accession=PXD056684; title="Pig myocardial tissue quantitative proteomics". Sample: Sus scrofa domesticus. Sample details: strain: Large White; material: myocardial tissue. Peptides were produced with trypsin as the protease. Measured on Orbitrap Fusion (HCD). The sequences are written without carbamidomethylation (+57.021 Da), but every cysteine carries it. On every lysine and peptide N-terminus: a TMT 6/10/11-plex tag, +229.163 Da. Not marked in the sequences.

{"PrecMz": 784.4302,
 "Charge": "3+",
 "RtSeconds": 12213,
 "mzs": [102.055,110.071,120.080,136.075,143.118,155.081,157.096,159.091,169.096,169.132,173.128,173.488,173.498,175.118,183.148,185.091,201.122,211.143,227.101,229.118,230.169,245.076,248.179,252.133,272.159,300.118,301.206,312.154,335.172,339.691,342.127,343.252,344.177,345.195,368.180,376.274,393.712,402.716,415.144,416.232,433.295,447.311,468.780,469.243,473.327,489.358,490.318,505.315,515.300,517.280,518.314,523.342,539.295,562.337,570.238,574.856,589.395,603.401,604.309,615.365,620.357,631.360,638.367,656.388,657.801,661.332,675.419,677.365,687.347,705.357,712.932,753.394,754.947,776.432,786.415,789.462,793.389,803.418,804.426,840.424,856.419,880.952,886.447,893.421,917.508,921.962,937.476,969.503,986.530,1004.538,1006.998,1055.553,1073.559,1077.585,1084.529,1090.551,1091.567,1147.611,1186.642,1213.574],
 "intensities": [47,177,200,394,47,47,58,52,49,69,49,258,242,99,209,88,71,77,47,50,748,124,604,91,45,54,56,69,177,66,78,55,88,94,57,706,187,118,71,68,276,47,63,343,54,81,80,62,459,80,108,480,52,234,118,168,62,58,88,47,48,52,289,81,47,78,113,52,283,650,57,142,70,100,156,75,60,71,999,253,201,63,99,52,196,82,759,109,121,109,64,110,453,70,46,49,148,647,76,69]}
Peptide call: TGESTVLSSIPLPSDDFK (0.99)
Modified residues: only the fixed ones | Chemical formula: C99[13C]8H173N21[15N]2O35 | Calculated mass: 2350.2674 Da | Intensity explained: 55% | Backbone bonds with an ion: 14 of 17 | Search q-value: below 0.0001 | Neutral mass: 2350.269 Da | Order taken from the database: T1-E3, P11-L12
Fragment assignments: 804.426 = b(6), 937.476 = y(6), 230.169 = whole tag, 376.274 = y(1), 705.357 = b(5), 1147.611 = y(8), 523.342 = y(2), 1073.559 = b(9)-H2O, 469.243 = y(6)++, 638.367 = y(3), 687.347 = b(5)-H2O, 840.424 = y(5), 183.148 = int IP-CO, 120.080 = immonium F, 917.508 = b(7), 786.415 = b(6)-H2O, 1091.567 = b(9), 753.394 = y(4), 986.530 = b(8)-H2O, 1004.538 = b(8), 776.432 = a(6), 185.091 = int PS, 604.309 = b(4), 517.280 = b(3), 211.143 = int IP, 1186.642 = b(10)-H2O, 415.144 = int PSDD, 201.122 = int TV, 157.096 = int PS-CO, 300.118 = int PSD, 677.365 = a(5), 173.128 = int TV-CO, 620.357 = y(3)-H2O, 102.055 = immonium E